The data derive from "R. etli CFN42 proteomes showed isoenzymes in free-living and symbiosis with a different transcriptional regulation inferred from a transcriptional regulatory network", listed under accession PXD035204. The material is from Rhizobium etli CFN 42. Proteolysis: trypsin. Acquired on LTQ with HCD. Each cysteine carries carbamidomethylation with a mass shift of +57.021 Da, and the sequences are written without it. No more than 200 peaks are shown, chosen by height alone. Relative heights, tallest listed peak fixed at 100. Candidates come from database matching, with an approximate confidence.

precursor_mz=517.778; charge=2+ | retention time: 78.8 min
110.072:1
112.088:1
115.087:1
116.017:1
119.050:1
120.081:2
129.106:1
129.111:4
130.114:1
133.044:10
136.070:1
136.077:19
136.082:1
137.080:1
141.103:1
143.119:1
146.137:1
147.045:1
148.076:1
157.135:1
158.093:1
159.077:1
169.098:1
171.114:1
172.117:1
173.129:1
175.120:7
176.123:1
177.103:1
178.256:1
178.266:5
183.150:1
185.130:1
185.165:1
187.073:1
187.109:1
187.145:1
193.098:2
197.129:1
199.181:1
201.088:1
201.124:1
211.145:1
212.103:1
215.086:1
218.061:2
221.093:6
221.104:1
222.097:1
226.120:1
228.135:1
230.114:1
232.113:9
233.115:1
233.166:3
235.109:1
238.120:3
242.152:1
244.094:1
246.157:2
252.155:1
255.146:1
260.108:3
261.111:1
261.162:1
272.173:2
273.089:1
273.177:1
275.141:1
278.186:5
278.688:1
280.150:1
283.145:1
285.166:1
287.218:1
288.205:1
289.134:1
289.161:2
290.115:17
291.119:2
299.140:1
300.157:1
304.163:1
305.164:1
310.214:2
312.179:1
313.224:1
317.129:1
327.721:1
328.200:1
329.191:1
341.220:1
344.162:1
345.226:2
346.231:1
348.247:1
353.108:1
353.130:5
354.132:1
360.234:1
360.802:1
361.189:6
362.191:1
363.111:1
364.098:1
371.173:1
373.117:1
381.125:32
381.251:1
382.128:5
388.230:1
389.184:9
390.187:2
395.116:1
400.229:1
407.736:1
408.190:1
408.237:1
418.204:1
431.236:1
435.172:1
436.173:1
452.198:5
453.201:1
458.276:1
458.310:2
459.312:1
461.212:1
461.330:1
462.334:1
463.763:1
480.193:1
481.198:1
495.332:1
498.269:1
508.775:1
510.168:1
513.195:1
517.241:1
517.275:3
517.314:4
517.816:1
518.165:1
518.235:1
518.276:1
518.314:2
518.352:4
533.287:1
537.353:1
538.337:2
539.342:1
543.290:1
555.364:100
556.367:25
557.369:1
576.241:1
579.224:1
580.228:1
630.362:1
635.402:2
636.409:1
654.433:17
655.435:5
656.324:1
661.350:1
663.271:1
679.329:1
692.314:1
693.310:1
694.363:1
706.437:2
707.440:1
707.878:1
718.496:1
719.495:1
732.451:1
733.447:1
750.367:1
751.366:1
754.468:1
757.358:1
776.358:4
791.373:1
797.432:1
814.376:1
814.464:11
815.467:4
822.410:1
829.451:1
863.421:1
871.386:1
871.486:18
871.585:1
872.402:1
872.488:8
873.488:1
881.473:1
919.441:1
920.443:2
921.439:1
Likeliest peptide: YGCVPIVAR
ID confidence: firm, 99%
Modifications: only the fixed ones; Chemical formula: C46H75N13O12S; Monoisotopic mass: 1033.5379 Da; Matched intensity: 71%; Backbone bonds with an ion: 8 of 8; From protein: Glycogen synthase (glgA, Q2K485); Protein's organism: Rhizobium etli; Order not fixed by the main ion series: none
Interpreted peaks: 112.088 is immonium R-NH3; 133.044 is immonium C(cam); 136.077 is immonium Y; 137.080 is immonium Y+i; 143.119 is int. VA-CO; 158.093 is y1-NH3; 171.114 is int. VA; 172.117 is int. VA+i; 175.120 is y1; 176.123 is y1+i; 183.150 is int. PI-CO; 193.098 is a2; 197.129 is int. VP; 211.145 is int. PI; 218.061 is int. GC; 221.093 is b2; 222.097 is b2+i; 232.113 is int. CV-CO; 233.115 is int. CV-CO+i; 246.157 is y2; 260.108 is int. CV; 261.111 is int. CV+i; 278.186 is y5^2; 278.688 is y5^2+i; 310.214 is int. VPI; 317.129 is int. GCV; 327.721 is y6^2; 328.200 is y3-NH3; 345.226 is y3; 346.231 is y3+i; 353.130 is a3; 354.132 is a3+i; 363.111 is b3-H2O; 381.125 is b3; 381.251 is int. PIVA; 382.128 is b3+i; 407.736 is y7^2; 408.237 is y7^2+i; 452.198 is a4; 453.201 is a4+i; 458.310 is y4; 459.312 is y4+i; 480.193 is b4; 481.198 is b4+i; 508.775 is parent-H2O^2; 538.337 is y5-NH3; 539.342 is y5-NH3+i; 555.364 is y5; 556.367 is y5+i; 557.369 is y5+2i; 654.433 is y6; 655.435 is y6+i; 797.432 is y7-NH3; 814.464 is y7; 815.467 is y7+i; 871.486 is y8; 872.488 is y8+i; 873.488 is y8+2i